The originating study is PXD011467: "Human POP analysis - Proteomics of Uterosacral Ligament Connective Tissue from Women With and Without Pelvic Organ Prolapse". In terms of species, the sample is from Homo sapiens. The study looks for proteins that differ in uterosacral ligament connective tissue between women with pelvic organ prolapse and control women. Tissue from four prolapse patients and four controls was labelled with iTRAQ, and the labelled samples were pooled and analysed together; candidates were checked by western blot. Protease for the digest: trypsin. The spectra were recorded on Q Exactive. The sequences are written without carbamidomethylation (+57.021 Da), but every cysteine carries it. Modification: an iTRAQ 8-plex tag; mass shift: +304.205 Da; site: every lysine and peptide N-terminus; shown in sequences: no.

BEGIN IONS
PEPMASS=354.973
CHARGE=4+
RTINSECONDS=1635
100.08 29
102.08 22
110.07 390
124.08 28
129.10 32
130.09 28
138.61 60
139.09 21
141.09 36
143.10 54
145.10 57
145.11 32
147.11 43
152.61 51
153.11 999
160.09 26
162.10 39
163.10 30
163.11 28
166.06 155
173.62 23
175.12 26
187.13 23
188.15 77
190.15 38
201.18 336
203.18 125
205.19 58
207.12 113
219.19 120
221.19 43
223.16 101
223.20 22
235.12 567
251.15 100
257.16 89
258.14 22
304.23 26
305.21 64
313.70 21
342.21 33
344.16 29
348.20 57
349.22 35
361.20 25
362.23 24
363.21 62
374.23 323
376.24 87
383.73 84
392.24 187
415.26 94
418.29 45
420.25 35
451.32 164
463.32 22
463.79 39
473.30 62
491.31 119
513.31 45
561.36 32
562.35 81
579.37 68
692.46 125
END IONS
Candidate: SVPHLQK (very strong)
Modified residues: only the fixed ones
Molecular formula: C50[13C]14H109N17[15N]2O16
Theoretical neutral mass: 1415.8710 Da
Matched intensity: 25%
Cleavages seen: 6 of 6
Annotation: 110.07 is immonium H, 348.20 is int PHL, 363.21 is b4²⁺, 392.24 is b1, 415.26 is y4²⁺, 451.32 is y1, 463.32 is a2, 463.79 is y5²⁺, 473.30 is b2-H2O, 491.31 is b2, 561.36 is y2-H2O, 562.35 is y2-NH3, 579.37 is y2, 692.46 is y3